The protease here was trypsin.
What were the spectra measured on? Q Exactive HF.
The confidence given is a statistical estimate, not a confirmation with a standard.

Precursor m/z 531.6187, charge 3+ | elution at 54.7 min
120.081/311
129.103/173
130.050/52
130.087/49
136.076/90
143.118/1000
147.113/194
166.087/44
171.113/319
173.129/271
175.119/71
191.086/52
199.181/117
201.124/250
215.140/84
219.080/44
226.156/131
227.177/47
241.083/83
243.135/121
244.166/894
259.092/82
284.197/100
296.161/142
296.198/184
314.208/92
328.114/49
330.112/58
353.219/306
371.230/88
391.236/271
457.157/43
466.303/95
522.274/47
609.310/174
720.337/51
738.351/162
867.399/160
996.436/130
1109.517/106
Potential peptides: {"GILSILEEESMFPK": 0.99}
Modifications: none
Molecular formula: C72H117N15O23S
Explained intensity: 92%
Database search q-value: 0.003
Peptide ends: one end was not made by the enzyme
Residues the ladder does not order: G1-I2
Labelled peaks: 120.081 (Imm-F), 129.103 (y1-H2O), 130.087 (y1-NH3), 143.118 (a2), 147.113 (y1), 171.113 (b2), 173.129 (int(LS-CO)), 191.086 (int(SM-CO)), 199.181 (int(IL-CO)), 201.124 (int(LS)), 215.140 (int(LE-CO)), 219.080 (int(SM)), 226.156 (y2-H2O), 227.177 (int(IL)), 241.083 (int(EE-H2O)), 243.135 (int(LE)), 244.166 (y2), 259.092 (int(EE)), 284.197 (b3), 296.198 (int(ILS-H2O)), 314.208 (int(ILS)), 353.219 (b4-H2O), 371.230 (b4), 391.236 (y3), 466.303 (b5-H2O), 522.274 (y4), 609.310 (y5), 720.337 (y6-H2O), 738.351 (y6), 867.399 (y7), 996.436 (y8), 1109.517 (y9)